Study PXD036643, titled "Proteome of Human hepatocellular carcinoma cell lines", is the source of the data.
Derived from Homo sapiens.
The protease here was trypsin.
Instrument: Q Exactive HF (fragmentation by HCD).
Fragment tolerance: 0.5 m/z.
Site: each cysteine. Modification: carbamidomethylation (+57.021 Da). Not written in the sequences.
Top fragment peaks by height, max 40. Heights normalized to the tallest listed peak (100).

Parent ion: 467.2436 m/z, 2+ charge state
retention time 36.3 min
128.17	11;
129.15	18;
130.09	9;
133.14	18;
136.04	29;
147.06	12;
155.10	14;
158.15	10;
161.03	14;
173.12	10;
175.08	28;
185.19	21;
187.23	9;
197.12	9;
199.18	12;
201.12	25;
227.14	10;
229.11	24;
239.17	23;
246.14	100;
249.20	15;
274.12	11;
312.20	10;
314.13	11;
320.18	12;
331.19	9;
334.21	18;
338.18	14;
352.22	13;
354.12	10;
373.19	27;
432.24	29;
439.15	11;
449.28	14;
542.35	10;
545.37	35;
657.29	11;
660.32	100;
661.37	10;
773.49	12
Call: CIDITGVR (0.99)
Chemical formula: C38H68N12O13S
Precursor mass error: -2.5 ppm
Bonds covered: 5 of 7
Taxon: Homo sapiens
Specificity: one end was not made by the enzyme
Stretches of unproven order: I2-D3, G6-V7
Fragment matches:
128.17	11 "?";
129.15	18 "?";
130.09	9 "?";
133.14	18 "?";
136.04	29 "?";
147.06	12 "?";
155.10	14 "?";
158.15	10 "?";
161.03	14 "?";
173.12	10 "?";
175.08	28 "y1";
185.19	21 "?";
187.23	9 "?";
197.12	9 "?";
199.18	12 "?";
201.12	25 "?";
227.14	10 "?";
229.11	24 "?";
239.17	23 "?";
246.14	100 "a2";
249.20	15 "?";
274.12	11 "b2 or y2";
312.20	10 "?";
314.13	11 "?";
320.18	12 "?";
331.19	9 "y3";
334.21	18 "?";
338.18	14 "?";
352.22	13 "?";
354.12	10 "?";
373.19	27 "?";
432.24	29 "y4";
439.15	11 "?";
449.28	14 "?";
542.35	10 "?";
545.37	35 "y5";
657.29	11 "?";
660.32	100 "y6 or b6";
661.37	10 "?";
773.49	12 "y7"